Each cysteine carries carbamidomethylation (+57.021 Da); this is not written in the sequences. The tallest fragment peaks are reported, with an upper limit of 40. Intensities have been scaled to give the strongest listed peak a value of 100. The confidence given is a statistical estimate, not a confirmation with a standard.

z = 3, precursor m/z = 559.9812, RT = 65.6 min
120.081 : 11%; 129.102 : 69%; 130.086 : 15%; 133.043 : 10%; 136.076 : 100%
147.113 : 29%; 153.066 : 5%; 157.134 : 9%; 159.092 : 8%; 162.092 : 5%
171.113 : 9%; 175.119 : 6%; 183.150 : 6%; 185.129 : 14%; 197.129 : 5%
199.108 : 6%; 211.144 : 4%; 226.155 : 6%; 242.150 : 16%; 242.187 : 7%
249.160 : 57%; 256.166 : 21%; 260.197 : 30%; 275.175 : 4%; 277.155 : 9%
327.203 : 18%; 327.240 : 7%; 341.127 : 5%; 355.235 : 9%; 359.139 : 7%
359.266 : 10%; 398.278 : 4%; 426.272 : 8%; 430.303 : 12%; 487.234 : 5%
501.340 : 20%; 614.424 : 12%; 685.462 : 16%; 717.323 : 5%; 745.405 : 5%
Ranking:
  YIKPTCTEALAAVLK: 99%
Mods: only the fixed ones; Chemical formula: C76H128N18O22S; Intensity explained: 86%; Observed mass: 1676.922 Da; Residues whose order the peaks leave open: Y1-I2, K3-E8
Peaks accounted for:
129.102,y1-18
130.086,y1-17
133.043,imm. C(cam)
136.076,imm. Y
147.113,y1
157.134,int AL-28
171.113,int AV
185.129,int AL
199.108,int PT
226.155,int KP
242.150,int AAV
242.187,y2-18
249.160,a2
256.166,int ALA
260.197,y2
277.155,b2
327.203,int KPT
341.127,int PTC-18
355.235,int LAAV
359.139,int PTC
359.266,y3
430.303,y4
487.234,int KPTC
501.340,y5
614.424,y6
685.462,y7

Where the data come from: Digestion was done with trypsin. The fragmentation method was HCD, and the measurements were made on Q Exactive.